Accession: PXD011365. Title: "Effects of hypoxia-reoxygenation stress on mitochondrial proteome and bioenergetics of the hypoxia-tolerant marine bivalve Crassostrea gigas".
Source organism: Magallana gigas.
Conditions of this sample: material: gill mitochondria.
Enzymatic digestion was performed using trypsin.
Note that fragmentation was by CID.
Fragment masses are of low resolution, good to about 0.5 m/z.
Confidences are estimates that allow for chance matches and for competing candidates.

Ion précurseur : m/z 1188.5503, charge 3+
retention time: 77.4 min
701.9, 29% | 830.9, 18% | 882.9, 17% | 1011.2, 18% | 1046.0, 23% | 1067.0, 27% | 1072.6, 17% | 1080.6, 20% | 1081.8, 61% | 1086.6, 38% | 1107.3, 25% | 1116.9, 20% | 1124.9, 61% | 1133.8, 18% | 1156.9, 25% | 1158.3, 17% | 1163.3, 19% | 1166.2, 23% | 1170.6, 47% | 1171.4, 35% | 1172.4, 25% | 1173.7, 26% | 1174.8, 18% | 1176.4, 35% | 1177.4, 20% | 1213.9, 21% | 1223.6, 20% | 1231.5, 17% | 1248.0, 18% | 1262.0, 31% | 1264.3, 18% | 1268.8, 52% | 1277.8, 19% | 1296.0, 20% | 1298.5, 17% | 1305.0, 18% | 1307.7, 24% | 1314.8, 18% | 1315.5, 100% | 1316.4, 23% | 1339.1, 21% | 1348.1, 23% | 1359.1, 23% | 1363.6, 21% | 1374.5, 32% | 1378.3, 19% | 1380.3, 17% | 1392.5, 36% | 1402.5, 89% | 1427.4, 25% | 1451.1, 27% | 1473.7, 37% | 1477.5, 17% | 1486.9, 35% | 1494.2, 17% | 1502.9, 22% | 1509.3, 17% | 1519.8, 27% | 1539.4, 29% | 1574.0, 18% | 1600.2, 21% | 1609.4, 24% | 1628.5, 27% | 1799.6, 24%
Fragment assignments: 1315.5 is y10, 1402.5 is y11 +S, 701.9 is y11^2, 1473.7 is y12 +A, 882.9 is y15^2 +GYA, 1086.6 is y18^2 +FFI, 1486.9 is y27^2, 1609.4 is y29^2 +PF, 1392.5 is b14, 1799.6 is b17 +FFI, 1046.0 is b20^2 +GYA, 1081.8 is b21^2 +A, 1124.9 is b22^2 +S, 1173.7 is b23^2 +P, 1296.0 is b25^2 +MN, 1298.5 is y10-17, 1374.5 is b14-18, 1072.6 is b21-18^2, 1316.4 is y10 iso1
Candidates:
#1 QSMPFGSLSSEAGLFFIGYAASPMNFEFM[+15.9949]LDR [0.65]
#2 QSMPFGSLSSEAGLFFIGYAASPM[+15.9949]NFEFMLDR [0.25]
Same sequence; the site is what is uncertain.
Measured neutral mass: 3562.629 Da